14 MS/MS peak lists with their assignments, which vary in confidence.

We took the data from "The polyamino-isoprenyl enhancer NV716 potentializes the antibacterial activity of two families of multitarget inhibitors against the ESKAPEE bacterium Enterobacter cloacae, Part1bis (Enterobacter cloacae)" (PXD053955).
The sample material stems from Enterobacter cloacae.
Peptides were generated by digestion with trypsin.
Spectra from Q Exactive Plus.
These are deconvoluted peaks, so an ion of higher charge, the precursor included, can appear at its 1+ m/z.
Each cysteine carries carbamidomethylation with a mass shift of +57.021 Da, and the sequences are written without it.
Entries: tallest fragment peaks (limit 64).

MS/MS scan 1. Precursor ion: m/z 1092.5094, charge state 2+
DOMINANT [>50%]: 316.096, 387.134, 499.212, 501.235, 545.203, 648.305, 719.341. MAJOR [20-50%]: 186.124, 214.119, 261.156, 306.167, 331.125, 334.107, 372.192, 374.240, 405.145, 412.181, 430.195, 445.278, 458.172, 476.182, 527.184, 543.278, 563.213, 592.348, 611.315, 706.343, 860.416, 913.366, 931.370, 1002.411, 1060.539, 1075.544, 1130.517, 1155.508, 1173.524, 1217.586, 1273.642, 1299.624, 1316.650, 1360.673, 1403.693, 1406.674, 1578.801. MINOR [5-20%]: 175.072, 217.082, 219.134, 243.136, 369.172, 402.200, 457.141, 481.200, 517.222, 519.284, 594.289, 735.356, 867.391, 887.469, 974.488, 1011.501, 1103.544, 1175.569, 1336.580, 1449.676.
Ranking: {"EGM[Oxidation]NASPDGVAKYLSENVSSL": "moderate", "EGM[Oxidation]ANSPDGVAKYLSENVSSL": "very weak"}
The order of two neighbouring residues is in doubt.
Peak identities for the first candidate:
219.134	y2
306.167	y3
519.284	y5
735.356	y7
1011.501	y9
1578.801	y15
334.107	b3
1173.524	b12
1336.580	b13
1449.676	b14
860.416	y17-NH3^2
316.096	b3-H2O
1155.508	b12-H2O

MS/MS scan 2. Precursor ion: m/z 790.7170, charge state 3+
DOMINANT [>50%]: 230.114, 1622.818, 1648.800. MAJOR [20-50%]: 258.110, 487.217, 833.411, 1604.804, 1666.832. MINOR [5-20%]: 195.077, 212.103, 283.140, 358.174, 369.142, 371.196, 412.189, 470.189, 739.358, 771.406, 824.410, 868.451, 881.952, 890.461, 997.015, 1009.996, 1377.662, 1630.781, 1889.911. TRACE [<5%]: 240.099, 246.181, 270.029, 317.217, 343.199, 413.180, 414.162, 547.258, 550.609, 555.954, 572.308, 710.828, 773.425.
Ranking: {"EQAGTAVGDM[Oxidation]LAFGIVAQSFADR": "weak"}
Peak identities:
771.406	y14^2
258.110	b2
487.217	b5
240.099	b2-H2O
369.142	b4-NH3
470.189	b5-NH3
1630.781	b17-NH3
230.114	a2
358.174	internal QAGT

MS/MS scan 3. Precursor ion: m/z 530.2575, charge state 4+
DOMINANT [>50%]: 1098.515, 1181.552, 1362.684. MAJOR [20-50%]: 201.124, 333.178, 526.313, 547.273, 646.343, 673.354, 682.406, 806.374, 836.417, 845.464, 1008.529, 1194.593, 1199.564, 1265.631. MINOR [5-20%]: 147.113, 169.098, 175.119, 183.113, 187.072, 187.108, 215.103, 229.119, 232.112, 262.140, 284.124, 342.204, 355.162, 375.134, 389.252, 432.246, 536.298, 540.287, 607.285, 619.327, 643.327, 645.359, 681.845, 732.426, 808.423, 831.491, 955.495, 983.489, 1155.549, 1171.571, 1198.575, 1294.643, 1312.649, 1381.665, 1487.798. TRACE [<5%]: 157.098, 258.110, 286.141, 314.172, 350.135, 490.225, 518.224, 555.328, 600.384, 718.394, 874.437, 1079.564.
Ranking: {"LRHEHYFDTLCVDVADK": "very strong"}
Peak identities:
147.113	y1
262.140	y2
333.178	y3
432.246	y4
547.273	y5
646.343	y6
806.374	y7
536.298	b4
673.354	b5
836.417	b6
983.489	b7
1098.515	b8
1199.564	b9
1312.649	b10
1181.552	b9-H2O
1294.643	b10-H2O
645.359	a5
808.423	a6
955.495	a7
1171.571	a9
187.072	internal AD
187.108	internal VD-CO
215.103	internal VD
286.141	internal DVA
314.172	internal VDV
375.134	internal CVD

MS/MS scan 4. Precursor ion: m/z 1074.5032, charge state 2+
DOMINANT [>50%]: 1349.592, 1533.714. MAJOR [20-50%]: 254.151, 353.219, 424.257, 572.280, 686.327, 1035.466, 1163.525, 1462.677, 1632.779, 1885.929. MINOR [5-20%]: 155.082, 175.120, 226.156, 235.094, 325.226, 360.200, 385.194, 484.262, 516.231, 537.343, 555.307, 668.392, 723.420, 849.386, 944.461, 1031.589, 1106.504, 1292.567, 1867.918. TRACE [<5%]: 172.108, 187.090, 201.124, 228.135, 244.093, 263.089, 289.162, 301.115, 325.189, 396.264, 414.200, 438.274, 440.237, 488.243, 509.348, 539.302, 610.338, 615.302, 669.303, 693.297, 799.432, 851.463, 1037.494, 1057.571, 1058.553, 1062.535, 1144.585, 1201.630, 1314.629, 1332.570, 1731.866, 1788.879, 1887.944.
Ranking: {"MMPGVVALGEGAWYNPDANR": "very strong"}
Peak identities:
175.120	y1
289.162	y2
360.200	y3
572.280	y5
849.386	y7
1035.466	y8
1106.504	y9
1163.525	y10
1292.567	y11
1349.592	y12
1533.714	y14
1632.779	y15
1788.879	y17
1885.929	y18
263.089	b2
516.231	b5
615.302	b6
1462.677	b14
669.303	y6-NH3
1332.570	y12-NH3
1867.918	y18-H2O
235.094	a2
155.082	internal PG
244.093	internal GEG
254.151	internal PGV
301.115	internal DAN
353.219	internal PGVV
385.194	internal MPGV
424.257	internal PGVVA
537.343	internal PGVVAL

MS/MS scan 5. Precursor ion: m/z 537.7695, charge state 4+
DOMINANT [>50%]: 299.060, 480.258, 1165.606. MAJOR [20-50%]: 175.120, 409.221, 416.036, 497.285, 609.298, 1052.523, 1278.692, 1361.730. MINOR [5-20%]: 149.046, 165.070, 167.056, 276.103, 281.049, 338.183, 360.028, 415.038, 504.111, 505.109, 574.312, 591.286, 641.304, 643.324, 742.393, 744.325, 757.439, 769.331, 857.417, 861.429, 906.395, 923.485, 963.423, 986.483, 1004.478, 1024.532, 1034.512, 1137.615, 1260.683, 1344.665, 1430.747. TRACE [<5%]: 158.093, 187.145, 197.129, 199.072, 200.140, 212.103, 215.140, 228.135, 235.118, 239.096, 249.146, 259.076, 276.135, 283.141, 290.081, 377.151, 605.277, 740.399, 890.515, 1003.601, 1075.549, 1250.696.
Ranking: {"M[Oxidation]QTAKPHLELLTCEAAYR": "very strong"}
Peak identities:
175.120	y1
338.183	y2
409.221	y3
480.258	y4
609.298	y5
769.331	y6
276.103	b2
377.151	b3
923.485	b8
1052.523	b9
1165.606	b10
1278.692	b11
158.093	y1-NH3
591.286	y5-H2O
212.103	b2-CH4SO
259.076	b2-NH3
1034.512	b9-H2O
1260.683	b11-H2O
1361.730	b12-H2O
861.429	b15-H2O^2
1024.532	a9
1137.615	a10
1250.696	a11
187.145	internal LT-CO
197.129	internal LT-H2O
200.140	internal AK
215.140	internal LT
235.118	internal PH
290.081	internal CE

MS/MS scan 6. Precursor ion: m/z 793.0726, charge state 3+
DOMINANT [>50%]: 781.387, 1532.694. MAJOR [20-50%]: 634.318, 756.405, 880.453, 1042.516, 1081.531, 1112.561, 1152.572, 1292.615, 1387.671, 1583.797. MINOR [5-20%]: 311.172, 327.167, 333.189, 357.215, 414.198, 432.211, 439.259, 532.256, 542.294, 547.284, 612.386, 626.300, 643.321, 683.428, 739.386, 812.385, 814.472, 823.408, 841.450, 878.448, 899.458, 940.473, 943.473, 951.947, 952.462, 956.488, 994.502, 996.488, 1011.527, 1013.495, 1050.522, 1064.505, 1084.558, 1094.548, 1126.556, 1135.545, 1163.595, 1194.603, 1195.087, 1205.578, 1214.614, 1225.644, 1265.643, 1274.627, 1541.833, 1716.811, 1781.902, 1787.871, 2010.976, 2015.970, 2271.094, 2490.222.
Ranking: {"ATLAANGIEGDVIASNVFSDVTGR": "very strong"}
Peak identities:
333.189	y3
547.284	y5
634.318	y6
781.387	y7
880.453	y8
994.502	y9
1081.531	y10
1152.572	y11
1265.643	y12
357.215	b4
542.294	b6
841.450	b9
1013.495	b11
1112.561	b12
1225.644	b13
1064.505	y10-NH3
1135.545	y11-NH3
1094.548	b12-H2O
414.198	internal NGIE

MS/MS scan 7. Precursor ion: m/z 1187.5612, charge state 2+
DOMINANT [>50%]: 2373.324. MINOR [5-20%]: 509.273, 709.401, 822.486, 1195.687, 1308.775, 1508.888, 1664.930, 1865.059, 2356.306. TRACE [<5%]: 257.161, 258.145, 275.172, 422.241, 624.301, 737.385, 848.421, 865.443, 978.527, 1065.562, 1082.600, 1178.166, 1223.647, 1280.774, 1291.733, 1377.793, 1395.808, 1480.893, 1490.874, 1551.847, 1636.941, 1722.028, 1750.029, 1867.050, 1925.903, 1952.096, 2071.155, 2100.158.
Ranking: {"VAFMPWNGYNFEDSILVSER": "weak"}
Peak identities:
1925.903	y16

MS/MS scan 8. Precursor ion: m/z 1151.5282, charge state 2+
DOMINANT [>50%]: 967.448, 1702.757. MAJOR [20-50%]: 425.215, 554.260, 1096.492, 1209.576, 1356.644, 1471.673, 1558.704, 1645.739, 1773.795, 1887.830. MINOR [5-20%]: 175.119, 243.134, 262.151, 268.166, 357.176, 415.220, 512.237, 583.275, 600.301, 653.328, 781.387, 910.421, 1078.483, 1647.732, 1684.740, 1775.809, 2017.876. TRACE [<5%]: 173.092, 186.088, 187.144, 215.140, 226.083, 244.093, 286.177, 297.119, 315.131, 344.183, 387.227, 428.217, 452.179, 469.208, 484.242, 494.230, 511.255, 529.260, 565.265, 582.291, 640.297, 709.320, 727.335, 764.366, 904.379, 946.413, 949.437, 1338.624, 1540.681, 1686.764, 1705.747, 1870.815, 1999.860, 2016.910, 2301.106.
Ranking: {"ATIENAGSSDFLEGEQVEYSR": "very strong"}
Peak identities:
175.119	y1
262.151	y2
425.215	y3
554.260	y4
653.328	y5
781.387	y6
910.421	y7
967.448	y8
1096.492	y9
1209.576	y10
1356.644	y11
1471.673	y12
1558.704	y13
1645.739	y14
1702.757	y15
1773.795	y16
1887.830	y17
173.092	b2
286.177	b3
415.220	b4
529.260	b5
600.301	b6
946.413	b10
764.366	y6-NH3
949.437	y8-H2O
1078.483	y9-H2O
1338.624	y11-H2O
1540.681	y13-H2O
1684.740	y15-H2O
1870.815	y17-NH3
1999.860	y18-NH3
268.166	b3-H2O
511.255	b5-H2O
512.237	b5-NH3
582.291	b6-H2O
583.275	b6-NH3
640.297	b7-NH3
387.227	a4
186.088	internal NA
187.144	internal TI-CO
215.140	internal TI
226.083	internal EN-H2O
243.134	internal IE
244.093	internal EN
297.119	internal ENA-H2O
315.131	internal ENA
344.183	internal TIE
357.176	internal IEN
428.217	internal IENA

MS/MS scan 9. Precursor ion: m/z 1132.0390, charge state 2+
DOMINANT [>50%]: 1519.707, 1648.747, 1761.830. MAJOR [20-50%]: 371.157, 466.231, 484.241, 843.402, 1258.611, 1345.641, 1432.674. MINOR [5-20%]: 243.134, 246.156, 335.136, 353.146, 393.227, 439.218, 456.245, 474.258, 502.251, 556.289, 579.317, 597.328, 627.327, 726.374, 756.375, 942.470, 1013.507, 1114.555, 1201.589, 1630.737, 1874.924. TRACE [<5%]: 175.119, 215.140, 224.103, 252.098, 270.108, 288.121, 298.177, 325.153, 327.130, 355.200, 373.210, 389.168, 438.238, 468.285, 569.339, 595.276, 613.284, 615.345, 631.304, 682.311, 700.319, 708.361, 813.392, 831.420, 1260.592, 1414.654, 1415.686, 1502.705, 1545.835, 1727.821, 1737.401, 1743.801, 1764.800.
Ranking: {"EGTTIIESSSGSTAVSEAYFAR": "very strong"}
Peak identities:
175.119	y1
246.156	y2
393.227	y3
556.289	y4
627.327	y5
756.375	y6
843.402	y7
942.470	y8
1013.507	y9
1114.555	y10
1201.589	y11
1258.611	y12
1345.641	y13
1432.674	y14
1519.707	y15
1648.747	y16
1761.830	y17
1874.924	y18
288.121	b3
389.168	b4
502.251	b5
831.420	b8
1414.654	y14-H2O
1630.737	y16-H2O
270.108	b3-H2O
371.157	b4-H2O
484.241	b5-H2O
597.328	b6-H2O
726.374	b7-H2O
474.258	a5
215.140	internal TI
243.134	internal IE
373.210	internal GTTI

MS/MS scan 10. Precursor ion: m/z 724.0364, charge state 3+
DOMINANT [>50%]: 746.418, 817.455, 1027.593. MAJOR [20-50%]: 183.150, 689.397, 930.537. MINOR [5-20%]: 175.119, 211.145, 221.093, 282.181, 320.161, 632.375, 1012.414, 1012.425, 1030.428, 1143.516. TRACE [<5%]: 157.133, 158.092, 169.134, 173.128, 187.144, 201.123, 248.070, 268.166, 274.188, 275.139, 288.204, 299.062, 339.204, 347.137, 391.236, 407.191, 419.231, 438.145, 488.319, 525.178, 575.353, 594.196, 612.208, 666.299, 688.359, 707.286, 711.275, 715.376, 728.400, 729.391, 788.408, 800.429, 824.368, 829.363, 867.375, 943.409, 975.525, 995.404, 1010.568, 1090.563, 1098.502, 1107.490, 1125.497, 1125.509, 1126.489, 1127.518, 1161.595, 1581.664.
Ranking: {"YGVVSCYNSLPLAGGGSTLVR": "very strong"}
Peak identities:
175.119	y1
274.188	y2
488.319	y4
575.353	y5
632.375	y6
689.397	y7
746.418	y8
817.455	y9
930.537	y10
1027.593	y11
221.093	b2
320.161	b3
419.231	b4
666.299	b6
829.363	b7
1030.428	b9
1143.516	b10
158.092	y1-NH3
728.400	y8-H2O
729.391	y8-NH3
800.429	y9-NH3
1010.568	y11-NH3
1012.414	b9-H2O
1125.509	b10-H2O
1126.489	b10-NH3
391.236	a4
173.128	internal SL-CO
183.150	internal LP-CO
201.123	internal SL
211.145	internal LP
248.070	internal SC
282.181	internal PLA
339.204	internal PLAG
347.137	internal VSC
438.145	internal CYN
525.178	internal SCYN

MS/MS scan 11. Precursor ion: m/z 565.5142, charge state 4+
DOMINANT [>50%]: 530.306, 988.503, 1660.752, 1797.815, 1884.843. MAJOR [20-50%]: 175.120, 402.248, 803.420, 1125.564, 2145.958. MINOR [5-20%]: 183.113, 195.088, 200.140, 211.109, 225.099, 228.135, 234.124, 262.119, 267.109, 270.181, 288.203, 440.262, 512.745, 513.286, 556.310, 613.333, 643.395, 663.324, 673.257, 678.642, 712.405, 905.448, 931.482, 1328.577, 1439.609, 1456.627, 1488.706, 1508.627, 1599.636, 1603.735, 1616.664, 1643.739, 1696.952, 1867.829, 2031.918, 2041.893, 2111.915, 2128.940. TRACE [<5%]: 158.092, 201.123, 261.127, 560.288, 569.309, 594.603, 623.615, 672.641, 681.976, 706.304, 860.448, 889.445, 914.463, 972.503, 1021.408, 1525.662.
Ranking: {"LNFSHGDYAEHGQCIQNLR": "very strong"}
Peak identities:
175.120	y1
288.203	y2
402.248	y3
530.306	y4
643.395	y5
803.420	y6
931.482	y7
988.503	y8
1125.564	y9
663.324	y11^2
1488.706	y12
1603.735	y13
1660.752	y14
1797.815	y15
1884.843	y16
2031.918	y17
2145.958	y18
228.135	b2
1328.577	b12
1456.627	b13
1616.664	b14
158.092	y1-NH3
914.463	y7-NH3
1643.739	y14-NH3
1867.829	y16-NH3
2128.940	y18-NH3
211.109	b2-NH3
1439.609	b13-NH3
1599.636	b14-NH3
200.140	a2
195.088	internal HG
225.099	internal SH
234.124	internal NF-CO
262.119	internal NF
267.109	internal EH

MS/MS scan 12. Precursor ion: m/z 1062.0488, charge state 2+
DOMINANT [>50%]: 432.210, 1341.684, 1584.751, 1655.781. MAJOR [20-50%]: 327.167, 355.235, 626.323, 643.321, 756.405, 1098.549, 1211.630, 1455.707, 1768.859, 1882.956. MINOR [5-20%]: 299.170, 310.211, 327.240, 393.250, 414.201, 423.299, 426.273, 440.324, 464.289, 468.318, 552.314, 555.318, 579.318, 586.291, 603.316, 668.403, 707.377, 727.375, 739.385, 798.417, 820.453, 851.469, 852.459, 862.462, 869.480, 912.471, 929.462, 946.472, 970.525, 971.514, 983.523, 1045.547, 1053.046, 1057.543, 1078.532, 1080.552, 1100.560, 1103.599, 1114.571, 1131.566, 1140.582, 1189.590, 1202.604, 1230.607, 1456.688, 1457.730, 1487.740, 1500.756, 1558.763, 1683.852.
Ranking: {"LGLALAEDEIDYLQDAFVK": "very strong"}
Peak identities:
393.250	y3
464.289	y4
579.318	y5
707.377	y6
820.453	y7
983.523	y8
1098.549	y9
1211.630	y10
1455.707	y12
1584.751	y13
1655.781	y14
1768.859	y15
355.235	b4
468.318	b5
668.403	b7
912.471	b9
1140.582	b11
1080.552	y9-H2O
327.240	a4
440.324	a5
1053.046	p-H2O^2

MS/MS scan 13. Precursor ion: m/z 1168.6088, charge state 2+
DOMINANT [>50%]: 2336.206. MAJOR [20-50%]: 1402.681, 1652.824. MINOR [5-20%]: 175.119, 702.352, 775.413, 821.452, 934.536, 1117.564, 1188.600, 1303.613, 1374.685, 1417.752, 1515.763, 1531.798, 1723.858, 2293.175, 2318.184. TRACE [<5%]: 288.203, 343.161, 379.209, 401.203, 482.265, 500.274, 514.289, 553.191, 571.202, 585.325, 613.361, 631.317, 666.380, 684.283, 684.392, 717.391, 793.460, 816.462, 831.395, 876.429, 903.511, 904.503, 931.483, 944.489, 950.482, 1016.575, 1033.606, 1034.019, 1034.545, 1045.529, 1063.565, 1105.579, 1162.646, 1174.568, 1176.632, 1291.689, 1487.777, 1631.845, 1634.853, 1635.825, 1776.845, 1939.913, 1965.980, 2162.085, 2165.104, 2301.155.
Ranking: {"VAVTELAHIVEETLEANNLDR": "very strong"}
Peak identities:
175.119	y1
631.317	y5
702.352	y6
831.395	y7
1045.529	y9
1174.568	y10
1303.613	y11
1402.681	y12
1515.763	y13
1652.824	y14
1723.858	y15
1965.980	y17
1034.019	y18^2
500.274	b5
613.361	b6
684.392	b7
821.452	b8
934.536	b9
1033.606	b10
1162.646	b11
1291.689	b12
1634.853	b15
2162.085	b20
482.265	b5-H2O
666.380	b7-H2O
793.460	a8
2336.206	p
343.161	internal NLD
401.203	internal AVTE

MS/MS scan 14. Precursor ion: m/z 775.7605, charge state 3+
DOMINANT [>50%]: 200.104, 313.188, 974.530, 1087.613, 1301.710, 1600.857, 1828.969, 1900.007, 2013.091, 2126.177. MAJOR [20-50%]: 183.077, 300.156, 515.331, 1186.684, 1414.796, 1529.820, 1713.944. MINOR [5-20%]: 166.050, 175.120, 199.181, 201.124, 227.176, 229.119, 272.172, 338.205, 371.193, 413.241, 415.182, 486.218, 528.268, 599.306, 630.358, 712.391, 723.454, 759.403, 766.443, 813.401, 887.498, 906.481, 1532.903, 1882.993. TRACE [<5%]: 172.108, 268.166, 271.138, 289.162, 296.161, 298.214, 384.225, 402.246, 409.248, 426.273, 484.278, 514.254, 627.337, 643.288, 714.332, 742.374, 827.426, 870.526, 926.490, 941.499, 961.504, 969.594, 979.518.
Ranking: {"AQLLADLADLDVLSKEDLLNR": "very strong"}
Peak identities:
175.120	y1
289.162	y2
402.246	y3
515.331	y4
630.358	y5
759.403	y6
887.498	y7
974.530	y8
1087.613	y9
1186.684	y10
1301.710	y11
1414.796	y12
1529.820	y13
1600.857	y14
1713.944	y15
1828.969	y16
1900.007	y17
2013.091	y18
2126.177	y19
200.104	b2
313.188	b3
426.273	b4
742.374	y6-NH3
906.481	y16-NH3^2
1882.993	y17-NH3
941.499	y17-H2O^2
183.077	b2-NH3
296.161	b3-NH3
409.248	b4-NH3
172.108	a2
199.181	internal LL-CO
201.124	internal LS
227.176	internal LL
229.119	internal DL
298.214	internal LLA
300.156	internal LAD
371.193	internal ADLA
413.241	internal LLAD
415.182	internal DLAD